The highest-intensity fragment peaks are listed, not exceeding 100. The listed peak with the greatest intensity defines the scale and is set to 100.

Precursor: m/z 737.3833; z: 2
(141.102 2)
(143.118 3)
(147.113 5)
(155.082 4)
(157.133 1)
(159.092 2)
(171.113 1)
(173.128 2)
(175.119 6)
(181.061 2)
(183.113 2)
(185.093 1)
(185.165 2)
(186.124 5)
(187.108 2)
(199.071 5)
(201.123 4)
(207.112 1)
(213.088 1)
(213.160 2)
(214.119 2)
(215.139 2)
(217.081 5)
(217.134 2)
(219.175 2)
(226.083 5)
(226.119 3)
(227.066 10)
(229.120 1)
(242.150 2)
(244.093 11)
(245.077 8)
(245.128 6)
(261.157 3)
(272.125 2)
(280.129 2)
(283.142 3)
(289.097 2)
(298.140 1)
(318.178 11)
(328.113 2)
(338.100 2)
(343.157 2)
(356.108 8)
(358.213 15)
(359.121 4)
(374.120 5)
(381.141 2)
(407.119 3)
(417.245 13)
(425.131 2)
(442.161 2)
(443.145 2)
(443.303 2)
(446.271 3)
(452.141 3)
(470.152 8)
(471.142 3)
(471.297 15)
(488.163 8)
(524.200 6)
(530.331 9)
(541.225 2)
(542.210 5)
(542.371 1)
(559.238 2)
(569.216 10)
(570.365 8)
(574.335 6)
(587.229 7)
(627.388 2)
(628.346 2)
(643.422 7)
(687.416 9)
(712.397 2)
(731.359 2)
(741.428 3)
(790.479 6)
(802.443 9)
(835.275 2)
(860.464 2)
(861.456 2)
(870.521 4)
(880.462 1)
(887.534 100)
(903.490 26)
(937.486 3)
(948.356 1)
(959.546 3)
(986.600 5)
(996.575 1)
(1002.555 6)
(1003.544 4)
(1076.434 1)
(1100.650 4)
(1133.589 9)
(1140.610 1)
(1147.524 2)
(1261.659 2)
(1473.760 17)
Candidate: EDENVPFLLVGNK
Conf.: 99%
Modifications: none | Molecular formula: C66H104N16O22 | Monoisotopic mass: 1472.7511 Da | Bonds covered: 11 of 12 | Source protein: Ras-related protein Ral-A (RALA, P11233) | Neutral mass: 1472.752 Da | Residues whose order the peaks leave open: E1-D2
Peak annotations:
m/z 147.11: y1
m/z 261.16: y2
m/z 318.18: y3
m/z 417.25: y4
m/z 530.33: y5
m/z 643.42: y6
m/z 790.48: y7
m/z 887.53: y8
m/z 986.60: y9
m/z 1100.65: y10
m/z 245.08: b2
m/z 374.12: b3
m/z 488.16: b4
m/z 587.23: b5
m/z 870.52: y8-NH3
m/z 227.07: b2-H2O
m/z 356.11: b3-H2O
m/z 470.15: b4-H2O
m/z 471.14: b4-NH3
m/z 569.22: b5-H2O
m/z 217.08: a2
m/z 559.24: a5
m/z 1473.76: precursor
m/z 185.17: LV-CO internal
m/z 186.12: NV-CO internal
m/z 213.16: LV internal
m/z 214.12: NV internal
m/z 217.13: PF-CO internal
m/z 226.08: EN-H2O internal
m/z 244.09: EN internal
m/z 245.13: PF internal
m/z 358.21: PFL internal
m/z 359.12: DEN internal
m/z 471.30: PFLL internal
m/z 570.37: PFLLV internal
m/z 627.39: PFLLVG internal

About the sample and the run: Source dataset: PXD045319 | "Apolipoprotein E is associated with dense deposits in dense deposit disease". The sample was obtained from Homo sapiens. Recorded for this sample: material: laser-microdissected glomeruli (FFPE kidney biopsy); clinical group: C3 glomerulonephritis. The protease used was trypsin.